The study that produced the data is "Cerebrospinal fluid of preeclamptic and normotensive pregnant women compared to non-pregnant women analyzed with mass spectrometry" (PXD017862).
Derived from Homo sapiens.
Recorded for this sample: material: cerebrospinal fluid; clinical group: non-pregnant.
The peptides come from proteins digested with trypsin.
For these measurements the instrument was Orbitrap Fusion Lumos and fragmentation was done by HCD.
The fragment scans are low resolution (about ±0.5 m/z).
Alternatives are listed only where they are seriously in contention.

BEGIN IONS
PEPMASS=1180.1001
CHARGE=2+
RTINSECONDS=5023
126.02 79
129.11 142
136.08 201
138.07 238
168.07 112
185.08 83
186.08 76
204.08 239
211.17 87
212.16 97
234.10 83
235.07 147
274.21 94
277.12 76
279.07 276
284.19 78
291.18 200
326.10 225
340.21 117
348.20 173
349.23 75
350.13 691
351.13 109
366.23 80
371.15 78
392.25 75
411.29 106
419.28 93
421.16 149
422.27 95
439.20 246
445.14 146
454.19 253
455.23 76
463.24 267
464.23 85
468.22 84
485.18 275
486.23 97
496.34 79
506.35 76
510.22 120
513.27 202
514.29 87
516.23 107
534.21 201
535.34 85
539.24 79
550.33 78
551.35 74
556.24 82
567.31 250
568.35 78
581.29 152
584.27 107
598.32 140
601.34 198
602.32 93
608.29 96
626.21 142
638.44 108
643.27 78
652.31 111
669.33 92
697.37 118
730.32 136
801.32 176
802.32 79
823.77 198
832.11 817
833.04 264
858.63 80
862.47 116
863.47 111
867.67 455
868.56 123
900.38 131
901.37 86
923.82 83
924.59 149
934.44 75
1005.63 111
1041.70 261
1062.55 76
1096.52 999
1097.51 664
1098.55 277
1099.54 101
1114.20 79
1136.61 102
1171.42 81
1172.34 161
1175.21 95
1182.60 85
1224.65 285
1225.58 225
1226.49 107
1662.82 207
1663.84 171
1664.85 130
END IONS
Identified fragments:
y2 +SK 234.10
y3 +G 291.18
y4 +Y 454.19
y5 +F 601.34
y6 +E 730.32
y7 +A 801.32
y8 +V 900.38
y10 +PV 1096.52
y11 +K 1224.65
y15 1662.82
y15++ 832.11
y16++ +A 867.67
y18++ +YL 1005.63
b2 +YD 279.07
b3 +A 350.13
b4 +Y 513.27
b5 +L 626.21
b6 +A 697.37
y1-H2O 129.11
y5-NH3 584.27
b5-H2O 608.29
a4 485.18
a5 598.32
a6 or y12++ 669.33
b3 isotope 351.13
y4 isotope 455.23
b4 isotope 514.29
y5 isotope 602.32
y7 isotope 802.32
y8 isotope 901.37
y10 isotope 1097.51
y11 isotope 1225.58
y15 isotope 1663.84
Potential peptides:
  YDAYLAPNNLKPVVAEFYGSK: 0.99
Molecular formula: C111H163N25O32 | Monoisotopic mass: 2358.1896 Da | Matched intensity: 49% | Bonds covered: 14 of 20 | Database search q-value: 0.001 | From protein: Serotransferrin (TF, P02787) | Termini: one end was not made by the enzyme | Stretches of unproven order: Y1-D2, P7-L10, P12-V13, S20-K21